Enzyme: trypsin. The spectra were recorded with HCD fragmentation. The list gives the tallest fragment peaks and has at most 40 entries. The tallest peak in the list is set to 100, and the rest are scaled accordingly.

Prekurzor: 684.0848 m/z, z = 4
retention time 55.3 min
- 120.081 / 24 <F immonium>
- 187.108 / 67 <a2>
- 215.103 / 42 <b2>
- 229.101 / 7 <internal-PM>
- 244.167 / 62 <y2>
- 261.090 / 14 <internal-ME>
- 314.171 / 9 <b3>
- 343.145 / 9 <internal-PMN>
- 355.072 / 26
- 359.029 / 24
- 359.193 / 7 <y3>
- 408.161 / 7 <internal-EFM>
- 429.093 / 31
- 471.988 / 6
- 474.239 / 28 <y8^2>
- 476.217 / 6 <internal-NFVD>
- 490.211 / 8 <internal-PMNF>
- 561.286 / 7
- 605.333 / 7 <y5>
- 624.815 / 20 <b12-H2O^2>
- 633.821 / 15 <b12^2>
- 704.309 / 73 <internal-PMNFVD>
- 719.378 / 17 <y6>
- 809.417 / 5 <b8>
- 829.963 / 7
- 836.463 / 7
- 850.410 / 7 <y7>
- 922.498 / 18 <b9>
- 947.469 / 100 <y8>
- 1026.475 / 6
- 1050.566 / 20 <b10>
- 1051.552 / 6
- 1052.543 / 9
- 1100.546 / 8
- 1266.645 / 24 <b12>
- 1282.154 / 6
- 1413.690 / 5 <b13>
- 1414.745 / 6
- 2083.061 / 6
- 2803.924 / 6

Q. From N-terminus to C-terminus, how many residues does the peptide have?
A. The peptide has 24 residues.

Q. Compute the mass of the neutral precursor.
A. It is 2732.310 Da, since (m/z − 1.00728) × 4 gives that value.

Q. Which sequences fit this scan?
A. DVVASSHLLQSEFMEIPMNFVDPK
Match confidence: high, 99%

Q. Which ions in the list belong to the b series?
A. b2, b3, b8, b9, b10, b12 and b13.